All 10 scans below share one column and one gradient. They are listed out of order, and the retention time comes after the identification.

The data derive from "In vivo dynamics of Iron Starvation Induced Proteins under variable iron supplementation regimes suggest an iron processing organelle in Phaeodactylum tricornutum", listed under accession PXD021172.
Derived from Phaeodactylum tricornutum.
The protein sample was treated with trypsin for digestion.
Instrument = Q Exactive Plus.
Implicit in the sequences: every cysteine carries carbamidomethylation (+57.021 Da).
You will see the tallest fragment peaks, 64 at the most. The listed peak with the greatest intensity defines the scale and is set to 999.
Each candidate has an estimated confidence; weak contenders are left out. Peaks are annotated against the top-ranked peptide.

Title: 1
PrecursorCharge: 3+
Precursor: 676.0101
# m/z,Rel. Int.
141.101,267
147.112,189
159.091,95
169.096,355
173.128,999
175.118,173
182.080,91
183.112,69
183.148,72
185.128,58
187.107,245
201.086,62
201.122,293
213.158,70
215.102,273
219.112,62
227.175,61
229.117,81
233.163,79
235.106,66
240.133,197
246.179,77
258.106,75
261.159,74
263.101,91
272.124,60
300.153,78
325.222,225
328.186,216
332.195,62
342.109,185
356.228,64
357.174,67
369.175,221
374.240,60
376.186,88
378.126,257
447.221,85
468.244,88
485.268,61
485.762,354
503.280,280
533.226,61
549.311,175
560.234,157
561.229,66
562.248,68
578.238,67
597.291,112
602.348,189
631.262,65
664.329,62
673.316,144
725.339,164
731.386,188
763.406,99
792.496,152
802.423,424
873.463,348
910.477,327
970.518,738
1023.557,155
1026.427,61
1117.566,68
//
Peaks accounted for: y1 +K at 147.112, y2 +V at 246.179, y3 +Q at 374.240, y4 +E at 503.280, y5 +V at 602.348, y6 +E at 731.386, y7 +A at 802.423, y8 +A at 873.463, y9 +P at 970.518, y9²⁺ at 485.762, b2 +SI at 201.122, b5 +DDF at 578.238, y3-H2O at 356.228, y4-H2O at 485.268, b2-H2O at 183.112, b5-H2O at 560.234, b6-H2O at 673.316, a2 at 173.128, internal PA-CO at 141.101, internal PA at 169.096, internal LA at 185.128, internal AE at 201.086, internal AF at 219.112, internal ID at 229.117, internal FL-CO at 233.163, internal DF-CO at 235.106, internal PAA at 240.133, internal EQ at 258.106, internal FL at 261.159, internal DF at 263.101, internal AAE at 272.124, internal AEV at 300.153, internal FLA at 332.195, internal VEQ at 357.174, internal PAAE at 369.175, internal DFL at 376.186, internal DDF at 378.126, internal DFLA at 447.221, internal PAAEV at 468.244
Possible identities: {"SIDDFLAFFPAAEVEQVK": "almost certain, 99%"}
Elution time: 89.9 minutes

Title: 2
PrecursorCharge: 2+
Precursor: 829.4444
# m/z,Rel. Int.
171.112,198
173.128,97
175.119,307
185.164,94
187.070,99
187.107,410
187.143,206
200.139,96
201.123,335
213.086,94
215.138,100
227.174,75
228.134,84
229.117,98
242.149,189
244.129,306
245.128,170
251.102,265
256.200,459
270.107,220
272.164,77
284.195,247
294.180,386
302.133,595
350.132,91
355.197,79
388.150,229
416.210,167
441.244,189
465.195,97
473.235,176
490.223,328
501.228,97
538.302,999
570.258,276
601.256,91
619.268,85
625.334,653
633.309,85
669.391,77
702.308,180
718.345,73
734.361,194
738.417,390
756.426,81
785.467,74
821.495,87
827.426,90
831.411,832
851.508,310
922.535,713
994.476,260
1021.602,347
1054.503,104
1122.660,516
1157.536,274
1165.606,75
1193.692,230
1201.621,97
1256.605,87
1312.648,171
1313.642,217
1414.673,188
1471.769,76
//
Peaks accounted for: y2 +FK at 294.180, y3 +F at 441.244, y4 +P at 538.302, y5 +S at 625.334, y6 +L at 738.417, y7 +I at 851.508, y8 +A at 922.535, y9 +V at 1021.602, y10 +T at 1122.660, y11 +A at 1193.692, y13 +DY at 1471.769, b2 +SV at 187.107, b3 +D at 302.133, b4 +Y at 465.195, b6-H2O at 619.268, b7-H2O at 718.345, internal VA at 171.112, internal TV-CO at 173.128, internal TV at 201.123, internal IL at 227.174, internal PF at 245.128, internal VAI at 284.195, internal DYA at 350.132
Possible identities: {"SVDYATVAILSPFFK": "almost certain, 99%"}
Elution time: 81.2 minutes

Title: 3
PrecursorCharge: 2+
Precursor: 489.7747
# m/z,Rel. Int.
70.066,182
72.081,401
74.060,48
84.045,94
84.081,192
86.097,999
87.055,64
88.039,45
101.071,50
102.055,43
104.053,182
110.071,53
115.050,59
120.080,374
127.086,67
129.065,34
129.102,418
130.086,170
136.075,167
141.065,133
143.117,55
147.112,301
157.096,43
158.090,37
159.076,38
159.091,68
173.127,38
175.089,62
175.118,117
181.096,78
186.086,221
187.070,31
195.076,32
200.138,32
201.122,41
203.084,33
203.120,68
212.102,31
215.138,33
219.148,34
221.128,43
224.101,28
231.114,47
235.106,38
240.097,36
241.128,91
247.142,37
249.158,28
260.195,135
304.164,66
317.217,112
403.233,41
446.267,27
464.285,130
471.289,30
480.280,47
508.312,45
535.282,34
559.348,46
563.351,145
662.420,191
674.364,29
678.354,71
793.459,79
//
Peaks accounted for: y1 +K at 147.112, y2 +I at 260.195, y3 +G at 317.217, y4 +F at 464.285, y5 +V at 563.351, y6 +V at 662.420, y7 +M at 793.459, b2 +GG at 115.050, b3 +A at 186.086, y1-H2O at 129.102, y1-NH3 at 130.086, a2 at 87.055, a3 at 158.090, internal GA-CO at 101.071, internal GA at 129.065, internal AM-CO at 175.089, internal AM at 203.084, internal MV-CO at 203.120, internal VF-CO at 219.148, internal MV at 231.114, internal VF at 247.142, internal VFG at 304.164, internal VVFG at 403.233, imm. V at 72.081, imm. K-NH3 at 84.081, imm. L/I at 86.097, imm. M at 104.053, imm. F at 120.080
Possible identities: {"GGAMVVFGIK": "almost certain, 99%"}
Elution time: 49.6 minutes

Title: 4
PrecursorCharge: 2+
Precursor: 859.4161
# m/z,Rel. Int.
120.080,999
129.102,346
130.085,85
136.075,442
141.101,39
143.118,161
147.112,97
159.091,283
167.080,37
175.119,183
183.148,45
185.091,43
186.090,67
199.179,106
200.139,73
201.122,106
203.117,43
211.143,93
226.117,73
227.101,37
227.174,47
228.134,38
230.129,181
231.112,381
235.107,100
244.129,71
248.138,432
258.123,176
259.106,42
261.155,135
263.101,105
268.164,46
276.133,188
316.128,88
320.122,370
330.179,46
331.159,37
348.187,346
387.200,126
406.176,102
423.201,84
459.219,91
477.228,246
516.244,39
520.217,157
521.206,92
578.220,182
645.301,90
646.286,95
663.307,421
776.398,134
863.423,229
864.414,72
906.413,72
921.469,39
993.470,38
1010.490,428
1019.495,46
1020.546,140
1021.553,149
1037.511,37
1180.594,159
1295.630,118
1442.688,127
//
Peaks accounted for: y1 +K at 147.112, y2 +N at 261.155, y3 +S at 348.187, y4 +E at 477.228, y5 +W at 663.307, y6 +I at 776.398, y7 +S at 863.423, y8 +F at 1010.490, y10 +GI at 1180.594, y11 +D at 1295.630, y12 +F at 1442.688, b2 +QF at 276.133, b3 +F at 423.201, y1-H2O at 129.102, y1-NH3 at 130.085, y2-NH3 at 244.129, y3-H2O at 330.179, y3-NH3 at 331.159, y4-H2O at 459.219, y5-H2O at 645.301, y5-NH3 at 646.286, y8-NH3 at 993.470, b2-H2O at 258.123, b2-NH3 at 259.106, b3-NH3 at 406.176, b4-H2O at 520.217, b4-NH3 at 521.206, b5-NH3 at 578.220, b9-H2O at 1037.511, a2 at 248.138, internal SI at 201.122, internal FS at 235.107, internal FD at 263.101, internal WE at 316.128, internal FDG at 320.122, internal SIW at 387.200, internal SIWE at 516.244, imm. F at 120.080, imm. W at 159.091
Possible identities: {"QFFDGIFSIWESNK": "almost certain, 99%"}
Elution time: 86.6 minutes

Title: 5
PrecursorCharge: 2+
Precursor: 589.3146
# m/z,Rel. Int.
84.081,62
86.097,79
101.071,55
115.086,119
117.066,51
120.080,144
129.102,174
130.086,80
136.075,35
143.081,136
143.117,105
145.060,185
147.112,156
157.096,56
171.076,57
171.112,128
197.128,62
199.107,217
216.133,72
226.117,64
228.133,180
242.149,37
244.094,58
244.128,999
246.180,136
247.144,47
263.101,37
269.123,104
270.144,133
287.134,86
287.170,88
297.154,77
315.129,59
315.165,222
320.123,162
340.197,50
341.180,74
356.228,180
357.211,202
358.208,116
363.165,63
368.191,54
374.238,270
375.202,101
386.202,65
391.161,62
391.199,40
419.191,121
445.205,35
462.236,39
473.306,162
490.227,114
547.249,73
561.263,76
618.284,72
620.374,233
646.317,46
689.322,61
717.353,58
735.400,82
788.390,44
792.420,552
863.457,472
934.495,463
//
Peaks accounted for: y1 +K at 147.112, y2 +V at 246.180, y3 +Q at 374.238, y4 +V at 473.306, y5 +F at 620.374, y6 +D at 735.400, y7 +G at 792.420, y8 +A at 863.457, y9 +A at 934.495, b2 +SG at 145.060, b3 +V at 244.128, b4 +A at 315.165, b5 +A at 386.202, y1-H2O at 129.102, y1-NH3 at 130.086, y3-H2O at 356.228, y3-NH3 at 357.211, b3-H2O at 226.117, b4-H2O at 297.154, b5-H2O at 368.191, a2 at 117.066, a3 at 216.133, a4 at 287.170, a5 at 358.208, internal AA-CO at 115.086, internal AA at 143.081, internal VA-CO at 143.117, internal GV at 157.096, internal VA at 171.112, internal VQ at 228.133, internal VAA at 242.149, internal AGD at 244.094, internal FV at 247.144, internal DF at 263.101, internal AAGD at 315.129, internal GDF at 320.123, internal FVQ at 375.202, internal AGDF at 391.161, internal GDFV at 419.191, internal DFVQ at 490.227, imm. K-NH3 at 84.081, imm. Q at 101.071, imm. F at 120.080
Possible identities: {"SGVAAGDFVQVK": "almost certain, 99%"}
Elution time: 37.2 minutes

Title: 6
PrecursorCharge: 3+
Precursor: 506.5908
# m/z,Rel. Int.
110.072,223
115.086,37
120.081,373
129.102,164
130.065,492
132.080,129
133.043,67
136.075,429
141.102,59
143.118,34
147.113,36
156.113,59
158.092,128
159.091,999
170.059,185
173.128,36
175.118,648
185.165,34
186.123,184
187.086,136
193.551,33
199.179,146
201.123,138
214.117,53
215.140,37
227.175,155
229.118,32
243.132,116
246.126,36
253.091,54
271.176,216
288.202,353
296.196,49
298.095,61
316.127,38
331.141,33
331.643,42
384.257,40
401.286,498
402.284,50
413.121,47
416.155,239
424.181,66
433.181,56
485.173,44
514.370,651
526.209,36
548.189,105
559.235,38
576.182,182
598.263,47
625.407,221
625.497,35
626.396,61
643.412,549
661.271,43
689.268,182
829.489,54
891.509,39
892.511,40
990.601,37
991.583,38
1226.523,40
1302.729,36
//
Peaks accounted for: y1 +R at 175.118, y2 +L at 288.202, y3 +L at 401.286, y4 +L at 514.370, y5 +E at 643.412, y6 +W at 829.489, b3 +YDH at 416.155, b4 +C at 576.182, b5 +L at 689.268, b8²⁺ +WEL at 559.235, y1-NH3 at 158.092, y2-NH3 at 271.176, y3-NH3 at 384.257, y5-H2O at 625.407, a4 at 548.189, a5 at 661.271, internal LL-CO at 199.179, internal EL-CO at 215.140, internal LL at 227.175, internal EL at 243.132, internal DH at 253.091, internal HC at 298.095, internal WE at 316.127, internal DHC at 413.121, internal DHCL at 526.209, imm. H at 110.072, imm. C(cam) at 133.043, imm. Y at 136.075, imm. W at 159.091
Possible identities: {"YDHCLWELLLR": "almost certain, 99%"}
Elution time: 68.2 minutes

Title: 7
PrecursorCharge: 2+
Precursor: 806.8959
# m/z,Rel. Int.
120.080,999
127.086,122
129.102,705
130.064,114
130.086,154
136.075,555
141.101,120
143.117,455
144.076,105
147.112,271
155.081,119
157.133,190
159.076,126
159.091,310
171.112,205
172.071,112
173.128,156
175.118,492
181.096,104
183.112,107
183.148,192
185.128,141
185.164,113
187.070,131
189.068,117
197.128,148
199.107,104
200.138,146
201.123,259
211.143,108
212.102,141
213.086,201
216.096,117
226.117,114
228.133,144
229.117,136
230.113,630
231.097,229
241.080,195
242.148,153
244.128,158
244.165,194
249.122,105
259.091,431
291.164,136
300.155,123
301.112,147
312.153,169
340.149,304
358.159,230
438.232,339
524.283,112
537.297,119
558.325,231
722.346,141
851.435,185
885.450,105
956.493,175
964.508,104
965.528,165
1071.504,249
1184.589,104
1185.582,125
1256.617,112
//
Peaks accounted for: y1 +K at 147.112, y3 +GS at 291.164, y4 +F at 438.232, y5 +V at 537.297, y8 +NSF at 885.450, y10 +DA at 1071.504, y11 +L at 1184.589, b2 +EE at 259.091, b3 +V at 358.159, y1-H2O at 129.102, y1-NH3 at 130.086, b2-H2O at 241.080, b3-H2O at 340.149, a2 at 231.097, internal EVA at 300.155, internal DAN at 301.112, imm. F at 120.080, y11 M+1 at 1185.582
Possible identities: {"EEVALDANSFVFGSK": "almost certain, 99%"}
Elution time: 61.2 minutes

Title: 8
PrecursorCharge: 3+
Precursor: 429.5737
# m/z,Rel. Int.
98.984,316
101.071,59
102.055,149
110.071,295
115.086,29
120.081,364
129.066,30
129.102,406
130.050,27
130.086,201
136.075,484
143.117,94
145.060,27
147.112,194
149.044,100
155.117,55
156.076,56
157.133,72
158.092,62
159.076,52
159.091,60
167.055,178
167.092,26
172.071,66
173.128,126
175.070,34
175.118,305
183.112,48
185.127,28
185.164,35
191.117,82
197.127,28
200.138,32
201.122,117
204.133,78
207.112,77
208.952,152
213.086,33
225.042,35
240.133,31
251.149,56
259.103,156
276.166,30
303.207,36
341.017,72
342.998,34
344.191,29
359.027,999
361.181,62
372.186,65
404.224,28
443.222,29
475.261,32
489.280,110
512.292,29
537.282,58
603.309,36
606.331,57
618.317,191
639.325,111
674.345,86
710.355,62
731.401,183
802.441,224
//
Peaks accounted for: y1 +K at 147.112, y4 +GER at 489.280, y5 +E at 618.317, y6 +I at 731.401, y7 +A at 802.441, b2 +LS at 201.122, b4 +GN at 372.186, y1-H2O at 129.102, y1-NH3 at 130.086, b2-H2O at 183.112, b3-H2O at 240.133, a2 at 173.128, a4 at 344.191, internal SGN at 259.103, imm. E at 102.055
Possible identities: {"LSGNIAIEGERK": "almost certain, 99%"}
Elution time: 20.9 minutes

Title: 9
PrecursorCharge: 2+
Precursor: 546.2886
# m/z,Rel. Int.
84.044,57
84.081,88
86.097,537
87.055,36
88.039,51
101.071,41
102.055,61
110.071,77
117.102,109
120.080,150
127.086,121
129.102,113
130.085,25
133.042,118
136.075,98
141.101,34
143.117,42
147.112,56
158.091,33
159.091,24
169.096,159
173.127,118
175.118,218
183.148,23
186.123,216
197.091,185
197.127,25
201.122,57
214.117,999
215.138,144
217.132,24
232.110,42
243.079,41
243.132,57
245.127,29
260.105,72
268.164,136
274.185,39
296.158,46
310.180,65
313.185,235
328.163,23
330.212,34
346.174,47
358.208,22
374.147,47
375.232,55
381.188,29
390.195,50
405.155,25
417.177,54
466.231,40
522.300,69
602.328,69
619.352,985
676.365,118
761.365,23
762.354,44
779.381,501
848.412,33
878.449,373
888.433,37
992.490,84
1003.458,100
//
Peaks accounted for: y1 +R at 175.118, y2 +V at 274.185, y3 +T at 375.232, y4 +F at 522.300, y5 +P at 619.352, y5²⁺ at 310.180, y6 +C at 779.381, y6²⁺ at 390.195, y7 +V at 878.449, y8 +N at 992.490, b2 +VN at 214.117, b3 +V at 313.185, y1-NH3 at 158.091, y3-NH3 at 358.208, y5-NH3 at 602.328, y6-H2O at 761.365, y6-NH3 at 762.354, y6-H2O²⁺ at 381.188, b2-NH3 at 197.091, b3-NH3 at 296.158, a2 at 186.123, internal TV-CO at 173.127, internal TV at 201.122, internal PF-CO at 217.132, internal VC-CO at 232.110, internal PF at 245.127, internal VC at 260.105, internal PFT-H2O at 328.163, internal PFT at 346.174, internal NVC at 374.147, internal CPF at 405.155, imm. N at 87.055, imm. F at 120.080, imm. C(cam) at 133.042
Possible identities: {"VNVCPFTVR": "almost certain, 99%"}
Elution time: 39.9 minutes

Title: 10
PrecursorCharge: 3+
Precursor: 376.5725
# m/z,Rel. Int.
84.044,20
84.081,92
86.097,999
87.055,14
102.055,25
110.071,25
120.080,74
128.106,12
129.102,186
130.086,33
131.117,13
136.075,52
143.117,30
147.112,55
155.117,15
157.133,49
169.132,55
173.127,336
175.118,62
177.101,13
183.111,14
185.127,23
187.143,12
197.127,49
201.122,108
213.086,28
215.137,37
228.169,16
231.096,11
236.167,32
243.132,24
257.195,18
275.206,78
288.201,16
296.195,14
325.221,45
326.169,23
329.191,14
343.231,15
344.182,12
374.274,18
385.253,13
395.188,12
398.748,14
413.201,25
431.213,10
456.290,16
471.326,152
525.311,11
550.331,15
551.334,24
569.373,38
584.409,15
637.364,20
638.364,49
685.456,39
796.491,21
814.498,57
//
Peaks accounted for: y1 +K at 147.112, y2 +K at 275.206, y3 +V at 374.274, y4 +P at 471.326, y4²⁺ at 236.167, y5 +L at 584.409, y6 +T at 685.456, y6²⁺ at 343.231, y7 +E at 814.498, b2 +IS at 201.122, y1-H2O at 129.102, y1-NH3 at 130.086, y2-H2O at 257.195, y7-H2O at 796.491, y7-H2O²⁺ at 398.748, b2-H2O at 183.111, b3-H2O at 296.195, a2 at 173.127, internal PV-CO at 169.132, internal TL-CO at 187.143, internal PV at 197.127, internal ET-H2O at 213.086, internal TL at 215.137, internal VK at 228.169, internal ET at 231.096, internal IE at 243.132, internal PVK at 325.221, internal IET-H2O at 326.169, internal IET at 344.182, internal SIET at 431.213, imm. E-H2O at 84.044, imm. K-NH3 at 84.081, imm. L/I at 86.097, imm. E at 102.055
Possible identities: {"ISIETLPVKK": "almost certain, 99%"}
Elution time: 31.4 minutes